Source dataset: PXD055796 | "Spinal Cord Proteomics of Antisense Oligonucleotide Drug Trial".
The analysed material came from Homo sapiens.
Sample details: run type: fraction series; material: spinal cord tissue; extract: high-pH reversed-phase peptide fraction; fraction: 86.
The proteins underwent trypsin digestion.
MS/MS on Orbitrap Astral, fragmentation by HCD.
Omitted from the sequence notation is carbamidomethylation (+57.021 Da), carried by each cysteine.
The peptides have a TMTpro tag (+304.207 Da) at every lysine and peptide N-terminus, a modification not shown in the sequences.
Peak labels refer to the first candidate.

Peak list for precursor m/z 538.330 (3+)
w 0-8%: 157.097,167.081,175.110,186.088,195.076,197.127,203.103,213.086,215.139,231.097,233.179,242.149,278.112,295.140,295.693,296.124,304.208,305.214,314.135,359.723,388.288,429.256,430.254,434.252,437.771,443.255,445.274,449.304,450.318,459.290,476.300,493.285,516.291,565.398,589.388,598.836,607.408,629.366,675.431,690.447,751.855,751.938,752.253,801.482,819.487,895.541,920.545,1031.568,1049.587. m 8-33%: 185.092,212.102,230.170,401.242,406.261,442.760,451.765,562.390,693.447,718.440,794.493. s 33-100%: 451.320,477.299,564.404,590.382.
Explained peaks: 451.320: y1; 564.404: y2; 693.447: y3; 794.493: y4; 895.541: y5; 406.261: b1; 477.299: b2; 590.382: b3; 718.440: b4; 819.487: b5; 1049.587: b7; 675.431: y3-H2O; 459.290: b2-H2O; 801.482: b5-H2O; 1031.568: b7-H2O; 449.304: a2; 562.390: a3; 690.447: a4; 185.092: int TT-H2O; 203.103: int TT; 213.086: int TE-H2O; 231.097: int TE; 242.149: int IQ; 305.214: tag ion
Rank 1: TAIQTTEIK
Confidence: 99%
Elemental formula: C59[13C]14H127N13[15N]4O22; Theoretical neutral mass: 1611.9693 Da; Matched intensity: 75%; Backbone bonds with an ion: 8 of 8; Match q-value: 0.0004; Protein match: Utrophin (UTRN, P46939); Residues: 708-716; Order not shown by the fragments: none